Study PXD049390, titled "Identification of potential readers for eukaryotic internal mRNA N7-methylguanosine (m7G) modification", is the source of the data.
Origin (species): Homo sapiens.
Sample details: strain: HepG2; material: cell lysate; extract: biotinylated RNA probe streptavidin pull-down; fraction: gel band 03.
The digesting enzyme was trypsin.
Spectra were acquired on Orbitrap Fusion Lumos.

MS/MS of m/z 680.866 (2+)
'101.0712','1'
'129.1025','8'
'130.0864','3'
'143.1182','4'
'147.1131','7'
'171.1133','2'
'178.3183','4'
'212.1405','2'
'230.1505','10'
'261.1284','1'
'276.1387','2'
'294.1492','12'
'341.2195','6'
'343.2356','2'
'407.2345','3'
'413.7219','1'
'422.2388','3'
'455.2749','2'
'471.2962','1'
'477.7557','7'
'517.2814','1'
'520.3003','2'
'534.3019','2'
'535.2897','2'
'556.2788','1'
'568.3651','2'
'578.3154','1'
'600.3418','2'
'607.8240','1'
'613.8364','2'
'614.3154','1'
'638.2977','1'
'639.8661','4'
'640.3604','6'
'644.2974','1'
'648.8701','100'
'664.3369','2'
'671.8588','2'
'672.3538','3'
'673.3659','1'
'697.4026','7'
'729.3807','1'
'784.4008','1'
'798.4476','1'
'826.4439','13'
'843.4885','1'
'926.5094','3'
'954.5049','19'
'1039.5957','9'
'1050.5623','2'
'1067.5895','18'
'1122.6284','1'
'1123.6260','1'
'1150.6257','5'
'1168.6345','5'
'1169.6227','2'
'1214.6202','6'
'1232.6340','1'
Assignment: AVQRLEEQLM(ox)K
Certainty: high, 99%
Mods: oxidation on M10
Molecular formula: C57H101N17O19S
Bond coverage: 8 of 10
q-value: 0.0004
From protein: DNA topoisomerase 1 (TOP1, P11387)
Protein positions: 690-700
Precursor neutral mass: 1359.717 Da
Interpreted peaks:
m/z 147.1131: y1 +K
m/z 294.1492: y2 +M(ox)
m/z 407.2345: y3 +L
m/z 535.2897: y4 +Q
m/z 664.3369: y5 +E
m/z 171.1133: b2 +AV
m/z 455.2749: b4 +QR
m/z 568.3651: b5 +L
m/z 697.4026: b6 +E
m/z 826.4439: b7 +E
m/z 413.7219: b7++
m/z 954.5049: b8 +Q
m/z 477.7557: b8++
m/z 1067.5895: b9 +L
m/z 534.3019: b9++
m/z 1214.6202: b10 +M(ox)
m/z 607.8240: b10++
m/z 129.1025: y1-H2O
m/z 130.0864: y1-NH3
m/z 230.1505: y2-CH4SO
m/z 276.1387: y2-H2O
m/z 343.2356: y3-CH4SO
m/z 471.2962: y4-CH4SO
m/z 517.2814: y4-H2O
m/z 600.3418: y5-CH4SO
m/z 729.3807: y6-CH4SO
m/z 1050.5623: b9-NH3
m/z 1150.6257: b10-CH4SO
m/z 143.1182: a2
m/z 798.4476: a7
m/z 926.5094: a8
m/z 1039.5957: a9
m/z 648.8701: precursor-CH4SO++
m/z 671.8588: precursor-H2O++
m/z 672.3538: precursor-NH3++
m/z 101.0712: Q immonium